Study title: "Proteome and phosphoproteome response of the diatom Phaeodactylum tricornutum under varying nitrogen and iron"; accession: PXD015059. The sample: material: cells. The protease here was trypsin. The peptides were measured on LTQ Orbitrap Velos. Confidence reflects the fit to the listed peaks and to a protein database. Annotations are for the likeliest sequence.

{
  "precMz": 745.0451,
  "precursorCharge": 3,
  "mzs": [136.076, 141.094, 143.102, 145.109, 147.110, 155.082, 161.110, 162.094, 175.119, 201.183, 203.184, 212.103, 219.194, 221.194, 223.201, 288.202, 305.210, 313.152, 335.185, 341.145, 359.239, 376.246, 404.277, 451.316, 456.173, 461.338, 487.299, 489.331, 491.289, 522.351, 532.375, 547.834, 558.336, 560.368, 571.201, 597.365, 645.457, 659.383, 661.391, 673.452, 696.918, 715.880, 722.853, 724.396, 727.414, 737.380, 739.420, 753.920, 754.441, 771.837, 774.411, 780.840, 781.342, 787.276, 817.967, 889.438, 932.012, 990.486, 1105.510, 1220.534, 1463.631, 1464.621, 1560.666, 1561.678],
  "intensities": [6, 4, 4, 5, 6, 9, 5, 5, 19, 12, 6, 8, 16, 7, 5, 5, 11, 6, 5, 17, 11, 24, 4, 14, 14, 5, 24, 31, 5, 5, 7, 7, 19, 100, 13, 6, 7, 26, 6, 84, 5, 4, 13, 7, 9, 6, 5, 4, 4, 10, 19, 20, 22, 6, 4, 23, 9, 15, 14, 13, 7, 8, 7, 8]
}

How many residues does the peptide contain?
The peptide has 20 residues.

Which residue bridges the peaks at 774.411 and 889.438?
Spacing 115.027 -> aspartate (D), residue mass 115.027.

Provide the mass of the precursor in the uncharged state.
The expression (m/z − 1.00728) × 3 evaluates to 2232.113 Da.

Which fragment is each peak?
ion	m/z
b3	560.368
b4	673.452
b2	489.331
y7	659.383
b1	376.246
y5	487.299
y9	889.438
y16++ iso1	781.342
y16++	780.840
y8	774.411
y6	558.336
y1	175.119
internal PGGE	341.145
y10	990.486
internal PGGED	456.173
y11	1105.510
y12	1220.534
internal PGGEDD	571.201
intact tag	305.210
y3	359.239
y16-H2O++	771.837
internal PG	155.082
y16 iso1	1561.678
internal PGG	212.103
a4	645.457
y16	1560.666
a3	532.375
y15	1463.631
y2	288.202
a2	461.338

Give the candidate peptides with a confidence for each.
(itraq8)-ALALPGGEDDTDDTAGAAIR
P(correct): 0.99

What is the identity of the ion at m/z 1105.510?
The annotation at m/z 1105.510 is y11, which stands for the last 11 residues (DTDDTAGAAIR), charge 1+.

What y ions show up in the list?
y1, y2, y3, y5, y6, y7, y8, y9, y10, y11, y12, y15 and y16.